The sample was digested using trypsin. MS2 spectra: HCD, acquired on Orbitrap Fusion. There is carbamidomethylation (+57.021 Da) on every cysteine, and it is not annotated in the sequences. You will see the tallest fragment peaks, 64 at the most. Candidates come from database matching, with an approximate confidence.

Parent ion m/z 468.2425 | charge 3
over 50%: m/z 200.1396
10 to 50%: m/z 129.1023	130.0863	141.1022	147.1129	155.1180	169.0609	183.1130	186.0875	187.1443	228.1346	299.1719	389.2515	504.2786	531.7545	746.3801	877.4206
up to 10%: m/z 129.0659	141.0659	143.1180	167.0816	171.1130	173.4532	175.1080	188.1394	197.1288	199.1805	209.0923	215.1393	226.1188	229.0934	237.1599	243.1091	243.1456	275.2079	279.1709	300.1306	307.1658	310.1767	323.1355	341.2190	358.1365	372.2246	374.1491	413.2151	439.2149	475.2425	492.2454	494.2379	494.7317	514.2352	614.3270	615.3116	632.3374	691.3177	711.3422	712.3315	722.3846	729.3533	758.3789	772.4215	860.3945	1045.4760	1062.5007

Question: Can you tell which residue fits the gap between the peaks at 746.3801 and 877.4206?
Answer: Observed 131.0405, residue mass 131.0405, matched to methionine (M).

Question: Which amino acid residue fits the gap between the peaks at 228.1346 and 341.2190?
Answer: Subtraction gives 113.0844, which matches the residue mass of leucine or isoleucine (L/I) (113.0841).

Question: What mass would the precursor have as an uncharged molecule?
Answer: Subtract 1.00728 from the m/z and multiply the result by 3: 1401.706 Da.

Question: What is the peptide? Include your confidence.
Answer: NILGQMNQDNKK
ID confidence: 99%

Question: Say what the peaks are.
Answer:
* 129.10 = y1-H2O
* 130.09 = y1-NH3
* 143.12 = internal LG-CO
* 147.11 = y1
* 171.11 = internal LG
* 186.09 = internal GQ
* 200.14 = a2
* 228.13 = b2
* 243.11 = internal NQ
* 243.15 = internal NK
* 275.21 = y2
* 299.17 = internal LGQ
* 341.22 = b3
* 358.14 = internal NQD
* 372.22 = y3-NH3
* 374.15 = internal QMN
* 389.25 = y3
* 439.21 = y7 2+
* 494.24 = y8-H2O 2+
* 494.73 = y8-NH3 2+
* 504.28 = y4
* 531.75 = y9 2+
* 614.33 = y5-H2O
* 615.31 = y5-NH3
* 632.34 = y5
* 729.35 = y6-NH3
* 746.38 = y6
* 860.39 = y7-NH3
* 877.42 = y7
* 1045.48 = y9-NH3
* 1062.50 = y9

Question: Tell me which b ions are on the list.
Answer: b2 and b3.

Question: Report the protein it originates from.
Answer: DNA gyrase subunit B (gyrB, D5RE78), residues 557 to 568.

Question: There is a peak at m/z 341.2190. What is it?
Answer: That's b3 at m/z 341.2190, in other words the first 3 residues (NIL), charge 1+.

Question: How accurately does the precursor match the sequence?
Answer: Calculation gives m/z 468.2418, hence an error of +1.6 ppm.